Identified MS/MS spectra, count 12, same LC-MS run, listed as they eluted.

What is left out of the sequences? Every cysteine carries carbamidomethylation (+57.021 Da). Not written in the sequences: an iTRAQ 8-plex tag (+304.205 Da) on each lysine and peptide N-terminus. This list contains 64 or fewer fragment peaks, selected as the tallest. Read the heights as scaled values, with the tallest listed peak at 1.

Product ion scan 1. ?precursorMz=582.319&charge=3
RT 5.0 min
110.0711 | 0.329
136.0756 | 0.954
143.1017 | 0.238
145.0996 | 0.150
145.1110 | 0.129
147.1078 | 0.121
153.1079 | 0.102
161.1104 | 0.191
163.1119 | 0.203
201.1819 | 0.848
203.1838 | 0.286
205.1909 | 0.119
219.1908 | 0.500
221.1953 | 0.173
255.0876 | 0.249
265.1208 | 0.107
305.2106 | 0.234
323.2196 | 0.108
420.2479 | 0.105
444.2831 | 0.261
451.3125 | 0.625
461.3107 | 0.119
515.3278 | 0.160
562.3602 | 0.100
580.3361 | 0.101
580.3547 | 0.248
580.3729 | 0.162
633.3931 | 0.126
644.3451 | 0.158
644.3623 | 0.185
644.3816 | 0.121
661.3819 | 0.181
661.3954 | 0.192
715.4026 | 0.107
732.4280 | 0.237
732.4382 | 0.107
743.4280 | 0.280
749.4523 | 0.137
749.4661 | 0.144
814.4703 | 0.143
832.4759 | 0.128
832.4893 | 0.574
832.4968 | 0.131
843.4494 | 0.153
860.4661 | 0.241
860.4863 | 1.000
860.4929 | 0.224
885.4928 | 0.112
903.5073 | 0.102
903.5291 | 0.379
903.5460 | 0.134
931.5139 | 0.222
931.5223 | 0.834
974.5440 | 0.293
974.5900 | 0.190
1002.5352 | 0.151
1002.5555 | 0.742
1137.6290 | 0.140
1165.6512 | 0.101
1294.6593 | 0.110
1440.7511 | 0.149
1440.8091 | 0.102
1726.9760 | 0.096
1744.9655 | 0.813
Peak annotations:
451.3125,y1 +K
580.3547,y2 +E
743.4280,y3 +Y
814.4703,y4 +A
885.4928,y5 +A
461.3107,b1 +R
661.3954,b3 +AE
732.4280,b4 +A
860.4863,b5 +Q
931.5223,b6 +A
1002.5555,b7 +A
1294.6593,b9 +YE
515.3278,b2-17
644.3623,b3-17
715.4026,b4-17
843.4494,b5-17
633.3931,a3
832.4893,a5
903.5291,a6
1744.9655,precursor
136.0756,imm. Y
305.2106,tag ion
Leading candidate: RAEAQAAYEK, 99%
Mods: only the fixed ones
Bonds covered: 8 of 9
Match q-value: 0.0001

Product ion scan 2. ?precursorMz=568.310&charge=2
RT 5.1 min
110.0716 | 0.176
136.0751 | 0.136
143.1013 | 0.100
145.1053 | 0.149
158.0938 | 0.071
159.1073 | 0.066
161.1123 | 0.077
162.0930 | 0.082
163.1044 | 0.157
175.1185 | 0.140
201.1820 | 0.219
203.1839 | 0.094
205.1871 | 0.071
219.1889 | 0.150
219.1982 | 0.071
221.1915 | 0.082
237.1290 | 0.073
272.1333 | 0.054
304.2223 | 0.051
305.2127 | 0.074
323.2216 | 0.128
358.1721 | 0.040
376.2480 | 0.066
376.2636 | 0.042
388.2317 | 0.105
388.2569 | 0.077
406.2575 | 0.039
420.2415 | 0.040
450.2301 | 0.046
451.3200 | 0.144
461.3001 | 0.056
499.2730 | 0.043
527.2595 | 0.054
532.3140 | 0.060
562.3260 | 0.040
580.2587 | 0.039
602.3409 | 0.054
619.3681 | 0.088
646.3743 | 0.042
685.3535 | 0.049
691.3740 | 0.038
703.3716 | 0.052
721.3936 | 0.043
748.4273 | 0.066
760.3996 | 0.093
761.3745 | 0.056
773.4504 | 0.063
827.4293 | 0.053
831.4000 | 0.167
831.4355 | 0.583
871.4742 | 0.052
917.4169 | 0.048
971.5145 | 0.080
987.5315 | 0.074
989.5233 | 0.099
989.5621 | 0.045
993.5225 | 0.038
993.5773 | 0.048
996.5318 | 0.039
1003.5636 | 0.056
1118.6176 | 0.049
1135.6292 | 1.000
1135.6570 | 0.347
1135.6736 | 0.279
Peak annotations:
175.1185,y1 +R
388.2317,y4 +VGG
703.3716,y7 +SVE
760.3996,y8 +G
376.2480,b1 +A
619.3681,b4 +GSV
748.4273,b5 +E
158.0938,y1-17
272.1333,y3-17
685.3535,y7-18
1135.6292,precursor
305.2127,tag ion
Leading candidate: AGSVEVGGR, 90%
Mods: only the fixed ones
Bonds covered: 5 of 8
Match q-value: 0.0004

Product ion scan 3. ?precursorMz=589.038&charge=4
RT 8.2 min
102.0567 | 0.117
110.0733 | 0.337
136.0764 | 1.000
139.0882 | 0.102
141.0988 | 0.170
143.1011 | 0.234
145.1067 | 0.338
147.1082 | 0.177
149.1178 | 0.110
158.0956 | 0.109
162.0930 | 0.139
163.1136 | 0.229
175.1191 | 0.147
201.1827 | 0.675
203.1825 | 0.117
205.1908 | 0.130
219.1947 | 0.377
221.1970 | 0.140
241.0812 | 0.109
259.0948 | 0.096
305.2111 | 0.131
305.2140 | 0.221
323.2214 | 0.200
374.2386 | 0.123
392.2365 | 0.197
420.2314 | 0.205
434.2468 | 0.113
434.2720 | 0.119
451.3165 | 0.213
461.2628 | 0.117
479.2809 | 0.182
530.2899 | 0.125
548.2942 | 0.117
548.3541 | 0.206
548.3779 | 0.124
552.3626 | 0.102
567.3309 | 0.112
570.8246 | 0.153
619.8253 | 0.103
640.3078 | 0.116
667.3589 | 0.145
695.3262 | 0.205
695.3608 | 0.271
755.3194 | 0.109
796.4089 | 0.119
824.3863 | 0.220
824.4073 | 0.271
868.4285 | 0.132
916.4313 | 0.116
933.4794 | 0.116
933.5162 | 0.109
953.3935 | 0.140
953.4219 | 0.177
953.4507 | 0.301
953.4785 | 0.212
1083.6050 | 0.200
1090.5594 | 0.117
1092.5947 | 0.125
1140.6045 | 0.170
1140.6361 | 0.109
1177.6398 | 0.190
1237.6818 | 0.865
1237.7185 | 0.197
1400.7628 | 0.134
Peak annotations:
451.3165,y1 +K
548.3779,y2 +P
434.2720,y4^2 +YR
1083.6050,y6 +SE
1140.6361,y7 +G
570.8246,y7^2
1237.6818,y8 +P
1400.7628,y9 +Y
479.2809,b2 +SS
695.3608,b4 +SE
824.3863,b5 +E
953.4507,b6 +E
461.2628,b2-18
548.2942,b3-18
667.3589,a4
796.4089,a5
102.0567,imm. E
136.0764,imm. Y
305.2140,tag ion
Leading candidate: SSSEEEYPGSEYRPK, 99%
Mods: only the fixed ones
Bonds covered: 10 of 14
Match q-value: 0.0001

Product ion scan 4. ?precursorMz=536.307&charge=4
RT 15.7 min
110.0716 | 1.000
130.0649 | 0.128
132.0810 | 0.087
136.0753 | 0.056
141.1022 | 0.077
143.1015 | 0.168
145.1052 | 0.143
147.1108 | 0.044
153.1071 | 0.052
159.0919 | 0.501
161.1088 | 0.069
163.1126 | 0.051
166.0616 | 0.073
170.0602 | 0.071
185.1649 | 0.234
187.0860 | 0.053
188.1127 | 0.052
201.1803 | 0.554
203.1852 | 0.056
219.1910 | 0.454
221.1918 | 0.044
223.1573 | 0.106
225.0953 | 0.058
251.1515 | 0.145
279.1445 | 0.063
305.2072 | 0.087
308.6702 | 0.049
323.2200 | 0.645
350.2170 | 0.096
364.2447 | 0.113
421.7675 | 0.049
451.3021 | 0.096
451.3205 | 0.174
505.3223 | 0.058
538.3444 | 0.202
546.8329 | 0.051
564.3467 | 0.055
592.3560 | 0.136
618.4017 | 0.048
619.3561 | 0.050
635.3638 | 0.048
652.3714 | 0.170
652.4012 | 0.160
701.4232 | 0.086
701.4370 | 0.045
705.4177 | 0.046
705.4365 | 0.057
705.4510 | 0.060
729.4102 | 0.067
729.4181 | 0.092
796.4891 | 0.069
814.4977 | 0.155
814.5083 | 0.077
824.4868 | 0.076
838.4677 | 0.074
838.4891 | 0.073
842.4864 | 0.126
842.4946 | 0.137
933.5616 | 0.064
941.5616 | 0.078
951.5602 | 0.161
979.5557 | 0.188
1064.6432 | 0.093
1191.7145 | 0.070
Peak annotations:
451.3205,y1 +K
538.3444,y2 +S
652.4012,y3 +N
838.4677,y4 +W
951.5602,y5 +L
701.4232,y9^2
941.5616,b6
1191.7145,b8 +IH
635.3638,y3-17
933.5616,y5-18
592.3560,y7-18^2
110.0716,imm. H
159.0919,imm. W
Leading candidate: VIHSSLIHLWNSK, 99%
Mods: only the fixed ones
Bonds covered: 7 of 12
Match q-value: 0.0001
Taxon: Arachis hypogaea

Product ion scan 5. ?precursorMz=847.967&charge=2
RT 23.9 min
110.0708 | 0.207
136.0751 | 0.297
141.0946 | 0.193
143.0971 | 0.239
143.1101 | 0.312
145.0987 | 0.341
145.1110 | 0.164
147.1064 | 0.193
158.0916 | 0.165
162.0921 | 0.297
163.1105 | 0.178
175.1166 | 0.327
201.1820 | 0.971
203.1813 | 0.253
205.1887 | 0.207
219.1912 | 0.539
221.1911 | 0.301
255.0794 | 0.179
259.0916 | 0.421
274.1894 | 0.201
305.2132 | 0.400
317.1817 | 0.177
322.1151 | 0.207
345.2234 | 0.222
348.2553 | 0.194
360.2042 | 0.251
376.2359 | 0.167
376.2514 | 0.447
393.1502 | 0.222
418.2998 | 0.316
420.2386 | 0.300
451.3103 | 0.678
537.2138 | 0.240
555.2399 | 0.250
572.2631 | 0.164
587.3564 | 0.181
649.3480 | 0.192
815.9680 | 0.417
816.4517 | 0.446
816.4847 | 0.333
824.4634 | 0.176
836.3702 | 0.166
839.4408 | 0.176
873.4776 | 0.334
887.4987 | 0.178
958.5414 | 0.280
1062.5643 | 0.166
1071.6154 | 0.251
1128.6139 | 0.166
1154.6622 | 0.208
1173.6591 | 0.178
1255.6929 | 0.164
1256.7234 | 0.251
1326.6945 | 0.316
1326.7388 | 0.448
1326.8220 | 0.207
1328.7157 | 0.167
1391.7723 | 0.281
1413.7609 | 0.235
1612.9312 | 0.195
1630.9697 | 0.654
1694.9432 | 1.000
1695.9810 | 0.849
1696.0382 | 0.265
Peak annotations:
175.1166,y1 +R
345.2234,y3 +LG
587.3564,y5 +IE
816.4517,y7 +QT
887.4987,y8 +A
958.5414,y9 +A
1071.6154,y10 +L
376.2514,b1 +A
158.0916,y1-17
1154.6622,y11-64
348.2553,a1
1694.9432,precursor
305.2132,tag ion
Leading candidate: ATM(+15.99)LAAQTIELGR, 90%
Mods: oxidation on M3
Bonds covered: 8 of 12
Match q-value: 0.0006

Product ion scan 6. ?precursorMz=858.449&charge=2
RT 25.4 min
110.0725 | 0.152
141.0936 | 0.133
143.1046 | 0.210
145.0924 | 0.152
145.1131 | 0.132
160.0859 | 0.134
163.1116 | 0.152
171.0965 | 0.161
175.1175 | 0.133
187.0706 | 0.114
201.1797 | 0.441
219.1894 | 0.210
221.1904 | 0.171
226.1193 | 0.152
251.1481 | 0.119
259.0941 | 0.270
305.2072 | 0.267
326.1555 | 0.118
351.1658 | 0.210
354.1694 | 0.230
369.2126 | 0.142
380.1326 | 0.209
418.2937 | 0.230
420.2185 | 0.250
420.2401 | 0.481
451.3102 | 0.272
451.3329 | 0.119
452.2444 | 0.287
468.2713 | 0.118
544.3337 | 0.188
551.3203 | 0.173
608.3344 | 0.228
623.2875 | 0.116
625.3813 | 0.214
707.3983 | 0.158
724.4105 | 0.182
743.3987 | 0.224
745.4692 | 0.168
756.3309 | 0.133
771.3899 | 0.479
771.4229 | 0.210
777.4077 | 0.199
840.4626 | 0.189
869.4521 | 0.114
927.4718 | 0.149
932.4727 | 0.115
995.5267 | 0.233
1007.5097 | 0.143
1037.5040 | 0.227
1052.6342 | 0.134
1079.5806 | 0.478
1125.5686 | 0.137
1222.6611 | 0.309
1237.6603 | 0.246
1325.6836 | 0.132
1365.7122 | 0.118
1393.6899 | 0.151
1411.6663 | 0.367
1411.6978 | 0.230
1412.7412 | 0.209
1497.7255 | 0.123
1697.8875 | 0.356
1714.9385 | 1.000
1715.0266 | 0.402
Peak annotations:
351.1658,y3 +FGQ
452.2444,b1 +M(+15.99)
551.3203,b2 +V
608.3344,b3 +G
771.3899,b4 +Y
1237.6603,b8
1365.7122,b9 +Q
187.0706,y2-17
707.3983,b4-64
Leading candidate: M(+15.99)VGYPQQLQFGQ, 90%
Mods: oxidation on M1
Bonds covered: 6 of 11
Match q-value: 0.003
Taxon: Arachis hypogaea

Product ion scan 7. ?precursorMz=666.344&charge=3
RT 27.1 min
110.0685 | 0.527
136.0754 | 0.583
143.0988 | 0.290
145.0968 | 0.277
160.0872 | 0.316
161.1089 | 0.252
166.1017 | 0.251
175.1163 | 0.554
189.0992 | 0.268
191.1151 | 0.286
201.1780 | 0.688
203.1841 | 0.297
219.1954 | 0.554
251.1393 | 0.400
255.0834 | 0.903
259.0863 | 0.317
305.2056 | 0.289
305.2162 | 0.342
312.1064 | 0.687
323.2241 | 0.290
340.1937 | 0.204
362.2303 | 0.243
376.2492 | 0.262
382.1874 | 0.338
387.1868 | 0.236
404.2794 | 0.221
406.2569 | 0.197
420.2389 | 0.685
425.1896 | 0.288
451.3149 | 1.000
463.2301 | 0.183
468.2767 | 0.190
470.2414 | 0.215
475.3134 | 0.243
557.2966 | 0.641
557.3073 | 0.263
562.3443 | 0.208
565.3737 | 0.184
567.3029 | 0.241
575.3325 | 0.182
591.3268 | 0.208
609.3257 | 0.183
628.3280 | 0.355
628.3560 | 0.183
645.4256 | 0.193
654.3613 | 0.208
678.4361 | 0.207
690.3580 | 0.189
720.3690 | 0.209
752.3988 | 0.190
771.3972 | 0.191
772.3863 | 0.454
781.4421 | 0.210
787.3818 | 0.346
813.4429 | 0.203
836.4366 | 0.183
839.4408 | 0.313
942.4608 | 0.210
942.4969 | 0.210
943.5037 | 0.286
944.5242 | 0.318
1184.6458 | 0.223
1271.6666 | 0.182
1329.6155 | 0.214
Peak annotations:
451.3149,y1 +K
376.2492,b1 +A
475.3134,b2 +V
562.3443,b3 +S
839.4408,b6 +YGG
136.0754,imm. Y
Leading candidate: AVSYGGLMGDSFGK, 90%
Mods: only the fixed ones
Bonds covered: 5 of 13
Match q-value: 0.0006

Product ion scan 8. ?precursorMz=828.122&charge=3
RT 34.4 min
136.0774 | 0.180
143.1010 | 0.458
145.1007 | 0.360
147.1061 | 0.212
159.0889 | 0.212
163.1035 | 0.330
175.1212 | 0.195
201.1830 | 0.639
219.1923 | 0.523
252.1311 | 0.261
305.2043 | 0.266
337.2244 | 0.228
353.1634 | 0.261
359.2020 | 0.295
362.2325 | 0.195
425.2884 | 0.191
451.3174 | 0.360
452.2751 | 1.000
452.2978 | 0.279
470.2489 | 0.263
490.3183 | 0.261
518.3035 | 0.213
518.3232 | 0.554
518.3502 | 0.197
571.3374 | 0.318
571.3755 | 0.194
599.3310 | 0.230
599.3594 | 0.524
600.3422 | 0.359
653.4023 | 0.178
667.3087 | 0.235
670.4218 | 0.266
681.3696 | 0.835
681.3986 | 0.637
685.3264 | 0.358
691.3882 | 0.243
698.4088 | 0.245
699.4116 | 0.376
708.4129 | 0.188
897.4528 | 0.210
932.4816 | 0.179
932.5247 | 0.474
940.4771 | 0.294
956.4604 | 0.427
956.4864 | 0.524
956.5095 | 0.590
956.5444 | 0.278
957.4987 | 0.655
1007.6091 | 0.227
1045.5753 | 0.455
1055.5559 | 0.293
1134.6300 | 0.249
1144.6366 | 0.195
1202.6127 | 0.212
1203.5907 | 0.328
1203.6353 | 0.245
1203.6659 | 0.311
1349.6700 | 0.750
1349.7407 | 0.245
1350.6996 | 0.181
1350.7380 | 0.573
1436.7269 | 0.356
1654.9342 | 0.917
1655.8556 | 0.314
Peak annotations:
451.3174,y1 +K
708.4129,y3 +QE
1134.6300,y7
362.2325,b1 +G
518.3232,b3 +GV
681.3986,b4 +Y
932.5247,b7 +PPG
691.3882,y3-17
136.0774,imm. Y
Leading candidate: GGVYPPGIVFGPTDLQEK, 90%
Mods: only the fixed ones
Bonds covered: 7 of 17
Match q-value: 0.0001
Taxon: Arachis hypogaea

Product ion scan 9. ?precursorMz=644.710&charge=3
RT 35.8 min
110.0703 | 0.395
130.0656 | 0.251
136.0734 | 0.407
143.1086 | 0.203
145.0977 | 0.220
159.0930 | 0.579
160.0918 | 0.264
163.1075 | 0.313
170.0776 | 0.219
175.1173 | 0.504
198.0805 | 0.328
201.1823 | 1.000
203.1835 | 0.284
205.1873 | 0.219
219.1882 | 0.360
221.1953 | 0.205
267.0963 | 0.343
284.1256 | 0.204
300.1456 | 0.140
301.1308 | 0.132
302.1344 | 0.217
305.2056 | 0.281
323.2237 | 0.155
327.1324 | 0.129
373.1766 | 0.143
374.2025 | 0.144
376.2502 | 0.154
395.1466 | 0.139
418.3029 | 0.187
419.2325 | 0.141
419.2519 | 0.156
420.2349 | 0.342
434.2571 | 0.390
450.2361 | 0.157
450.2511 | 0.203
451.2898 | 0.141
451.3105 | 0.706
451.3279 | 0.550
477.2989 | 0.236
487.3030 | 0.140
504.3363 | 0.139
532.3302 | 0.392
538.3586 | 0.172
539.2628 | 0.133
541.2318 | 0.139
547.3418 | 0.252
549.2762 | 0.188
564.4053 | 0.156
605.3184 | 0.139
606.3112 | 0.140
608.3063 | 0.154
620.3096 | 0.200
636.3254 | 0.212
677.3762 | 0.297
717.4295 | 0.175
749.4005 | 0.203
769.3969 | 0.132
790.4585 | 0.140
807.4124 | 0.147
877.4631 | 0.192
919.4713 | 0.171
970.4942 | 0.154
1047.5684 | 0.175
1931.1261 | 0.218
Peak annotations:
451.3105,y1 +K
477.2989,b2 +TA
677.3762,b4 +EA
790.4585,b5 +I
1047.5684,b7 +EQ
110.0703,imm. H
Leading candidate: TAEAIEQILAHK, 90%
Mods: only the fixed ones
Bonds covered: 5 of 11
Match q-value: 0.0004

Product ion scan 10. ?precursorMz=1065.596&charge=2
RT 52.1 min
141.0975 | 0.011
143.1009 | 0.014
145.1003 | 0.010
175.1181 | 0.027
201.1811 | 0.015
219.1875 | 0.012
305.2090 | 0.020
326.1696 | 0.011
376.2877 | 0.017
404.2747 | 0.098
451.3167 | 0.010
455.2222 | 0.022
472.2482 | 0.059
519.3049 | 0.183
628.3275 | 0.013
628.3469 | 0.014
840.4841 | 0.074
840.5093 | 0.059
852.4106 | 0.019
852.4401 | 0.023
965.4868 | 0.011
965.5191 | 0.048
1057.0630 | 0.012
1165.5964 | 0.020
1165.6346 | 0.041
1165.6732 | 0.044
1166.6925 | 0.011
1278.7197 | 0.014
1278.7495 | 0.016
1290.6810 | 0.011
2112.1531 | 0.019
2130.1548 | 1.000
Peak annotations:
175.1181,y1 +R
472.2482,y4 +PAE
628.3469,y6 +GV
840.4841,y8 +LV
1165.6732,y11 +PLD
1278.7495,y12 +I
404.2747,b1 +V
519.3049,b2 +D
852.4401,b5 +GFE
965.5191,b6 +I
1290.6810,b9 +PLD
455.2222,y4-17
376.2877,a1
1057.0630,precursor-17^2
2130.1548,precursor
326.1696,int. PLD
305.2090,tag ion
Leading candidate: VDGFEIPLDLVGVPAER, 99%
Mods: only the fixed ones
Bonds covered: 8 of 16
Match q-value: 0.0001
Taxon: Arachis hypogaea

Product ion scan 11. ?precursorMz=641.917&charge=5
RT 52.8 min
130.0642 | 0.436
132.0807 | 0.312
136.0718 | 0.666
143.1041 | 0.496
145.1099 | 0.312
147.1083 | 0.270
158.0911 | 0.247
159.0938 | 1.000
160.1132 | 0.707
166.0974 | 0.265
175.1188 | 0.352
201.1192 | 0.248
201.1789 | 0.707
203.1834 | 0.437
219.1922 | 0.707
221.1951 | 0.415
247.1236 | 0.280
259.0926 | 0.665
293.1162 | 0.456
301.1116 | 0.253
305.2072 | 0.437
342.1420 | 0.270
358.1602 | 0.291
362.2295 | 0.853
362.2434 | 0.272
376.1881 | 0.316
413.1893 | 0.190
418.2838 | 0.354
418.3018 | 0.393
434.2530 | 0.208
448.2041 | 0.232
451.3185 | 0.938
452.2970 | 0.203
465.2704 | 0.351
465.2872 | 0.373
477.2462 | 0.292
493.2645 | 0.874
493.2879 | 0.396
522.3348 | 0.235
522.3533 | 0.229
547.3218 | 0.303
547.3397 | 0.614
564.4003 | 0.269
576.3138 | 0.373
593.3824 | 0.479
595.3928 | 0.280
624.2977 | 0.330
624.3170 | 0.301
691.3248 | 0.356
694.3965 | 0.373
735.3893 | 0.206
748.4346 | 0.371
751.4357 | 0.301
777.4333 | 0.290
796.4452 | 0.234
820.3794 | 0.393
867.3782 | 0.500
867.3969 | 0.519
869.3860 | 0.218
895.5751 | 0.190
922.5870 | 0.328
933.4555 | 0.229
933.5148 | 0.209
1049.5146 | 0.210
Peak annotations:
451.3185,y1 +K
522.3533,y2 +A
593.3824,y3 +A
362.2295,b1 +G
624.3170,b3 +MM
867.3969,b5 +QD
1049.5146,b7-18
465.2872,a2
159.0938,imm. W
Leading candidate: GMMQDLSWDNAAQQYEEVLVAAK, 90%
Mods: only the fixed ones
Bonds covered: 6 of 22
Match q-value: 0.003

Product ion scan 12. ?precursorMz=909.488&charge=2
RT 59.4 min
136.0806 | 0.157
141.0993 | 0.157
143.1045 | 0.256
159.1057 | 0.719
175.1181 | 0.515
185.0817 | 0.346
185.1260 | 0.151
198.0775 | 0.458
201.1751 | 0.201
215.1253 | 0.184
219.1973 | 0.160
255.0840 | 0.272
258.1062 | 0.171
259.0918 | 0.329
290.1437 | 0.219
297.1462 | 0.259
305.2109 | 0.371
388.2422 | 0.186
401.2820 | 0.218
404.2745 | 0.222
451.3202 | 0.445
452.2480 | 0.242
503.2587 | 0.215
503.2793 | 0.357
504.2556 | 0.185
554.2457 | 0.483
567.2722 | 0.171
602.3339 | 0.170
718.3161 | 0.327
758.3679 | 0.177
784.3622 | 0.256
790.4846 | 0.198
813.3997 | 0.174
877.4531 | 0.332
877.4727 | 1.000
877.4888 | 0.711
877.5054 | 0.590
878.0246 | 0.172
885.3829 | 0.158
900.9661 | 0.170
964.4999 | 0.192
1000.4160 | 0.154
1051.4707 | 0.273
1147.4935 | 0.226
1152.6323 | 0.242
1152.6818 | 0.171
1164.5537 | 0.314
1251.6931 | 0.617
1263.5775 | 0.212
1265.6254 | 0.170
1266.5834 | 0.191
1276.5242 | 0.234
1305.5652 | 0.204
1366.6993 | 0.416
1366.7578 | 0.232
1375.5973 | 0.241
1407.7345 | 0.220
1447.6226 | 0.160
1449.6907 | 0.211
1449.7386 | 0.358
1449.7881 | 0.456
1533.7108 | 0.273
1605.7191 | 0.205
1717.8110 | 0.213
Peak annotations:
175.1181,y1 +R
401.2820,y3 +LL
790.4846,y6 +FIE
1152.6323,y9 +FNT
1251.6931,y10 +V
1366.7578,y11 +D
452.2480,b1 +M(+15.99)
567.2722,b2 +D
813.3997,b4 +VF
964.4999,b6-64
877.4888,precursor-64^2
900.9661,precursor-17^2
305.2109,tag ion
Leading candidate: M(+15.99)DVFNTFIELLR, 99%
Mods: oxidation on M1
Bonds covered: 7 of 11
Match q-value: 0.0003

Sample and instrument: The sample comes from Arachis hypogaea. Conditions of this sample: run type: fraction series; material: shell; extract: high-pH reversed-phase peptide fraction; itraq channels: mixed treatment conditions. The protein sample was treated with trypsin for digestion. These spectra were measured on TripleTOF 5600.